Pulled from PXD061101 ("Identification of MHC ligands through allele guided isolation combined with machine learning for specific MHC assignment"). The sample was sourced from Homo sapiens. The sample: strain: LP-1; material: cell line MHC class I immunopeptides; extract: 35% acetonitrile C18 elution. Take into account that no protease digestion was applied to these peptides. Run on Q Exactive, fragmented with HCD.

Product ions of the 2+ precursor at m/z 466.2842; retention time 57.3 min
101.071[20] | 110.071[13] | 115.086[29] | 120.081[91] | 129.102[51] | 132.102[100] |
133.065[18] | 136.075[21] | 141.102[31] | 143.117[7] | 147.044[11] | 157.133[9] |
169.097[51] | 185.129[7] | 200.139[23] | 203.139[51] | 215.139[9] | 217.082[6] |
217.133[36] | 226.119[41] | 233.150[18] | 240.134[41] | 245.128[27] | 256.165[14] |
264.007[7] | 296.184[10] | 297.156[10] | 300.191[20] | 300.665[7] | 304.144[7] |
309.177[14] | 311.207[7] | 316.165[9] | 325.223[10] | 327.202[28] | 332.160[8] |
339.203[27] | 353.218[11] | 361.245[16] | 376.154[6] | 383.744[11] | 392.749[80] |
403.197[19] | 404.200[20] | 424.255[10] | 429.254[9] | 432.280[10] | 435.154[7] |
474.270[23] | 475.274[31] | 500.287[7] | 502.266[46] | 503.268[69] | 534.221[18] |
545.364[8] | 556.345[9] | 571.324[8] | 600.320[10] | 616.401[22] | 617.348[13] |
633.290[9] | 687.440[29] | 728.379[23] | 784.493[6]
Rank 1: FPAALAKTL
Conf.: 99%
Mods: none | Theoretical neutral mass: 930.5539 Da | Error: -0.0 ppm | Intensity explained: 43% | Source protein: Protein-lysine N-methyltransferase SMYD4 (SMYD4, Q8IYR2) | Position in protein: 208-216 | Taxon: Homo sapiens | Precursor neutral mass: 930.554 Da
Peaks accounted for:
- Imm-F, 120.081
- y1, 132.102
- y2-H2O, 215.139
- a2, 217.133
- y2, 233.150
- int PAA, 240.134
- b2, 245.128
- int AAL, 256.165
- y6-NH3++, 300.191
- b3, 316.165
- int AALA, 327.202
- int PAAL, 353.218
- y3, 361.245
- y8-H2O++, 383.744
- y8++, 392.749
- int PAALA, 424.255
- y4, 432.280
- b5, 500.287
- y5, 545.364
- b6, 571.324
- y6, 616.401
- y7, 687.440
- y8, 784.493